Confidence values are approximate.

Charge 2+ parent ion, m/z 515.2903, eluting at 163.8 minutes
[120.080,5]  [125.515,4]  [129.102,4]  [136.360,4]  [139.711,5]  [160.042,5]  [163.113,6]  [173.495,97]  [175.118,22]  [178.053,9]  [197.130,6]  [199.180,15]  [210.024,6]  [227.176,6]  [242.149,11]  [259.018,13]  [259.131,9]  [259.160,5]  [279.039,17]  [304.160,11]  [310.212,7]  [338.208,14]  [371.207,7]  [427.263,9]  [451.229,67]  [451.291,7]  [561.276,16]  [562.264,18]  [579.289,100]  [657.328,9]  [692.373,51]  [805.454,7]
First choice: [Gln->pyro-Glu]-QLLLQFER
ID confidence: firm, 99%
Chemical formula: C48H76N12O13; Calculated mass: 1028.5655 Da; Explained intensity: 63%; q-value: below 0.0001; Protein: Phosphatidylinositol 4-kinase type 2-alpha (Pi4k2a, Q2TBE6); Species: Mus musculus; Order taken from the database: Q1-L2
Ions assigned:
120.080	F immonium
175.118	y1
197.130	a2
199.180	internal LL-CO
227.176	internal LL
242.149	internal LQ
304.160	y2
310.212	a3
338.208	b3
451.229	y3
451.291	b4
561.276	y4-H2O
562.264	y4-NH3
579.289	y4
692.373	y5
805.454	y6

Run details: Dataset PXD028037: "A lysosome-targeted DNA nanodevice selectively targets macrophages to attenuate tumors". Organism of origin: Mus musculus. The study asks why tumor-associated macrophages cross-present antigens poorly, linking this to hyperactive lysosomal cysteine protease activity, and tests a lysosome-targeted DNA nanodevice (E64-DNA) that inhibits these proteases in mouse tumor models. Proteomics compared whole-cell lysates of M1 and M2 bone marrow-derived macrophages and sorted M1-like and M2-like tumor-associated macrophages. Cleavage enzyme: trypsin. Instrument = Orbitrap Fusion Lumos; fragmentation = HCD.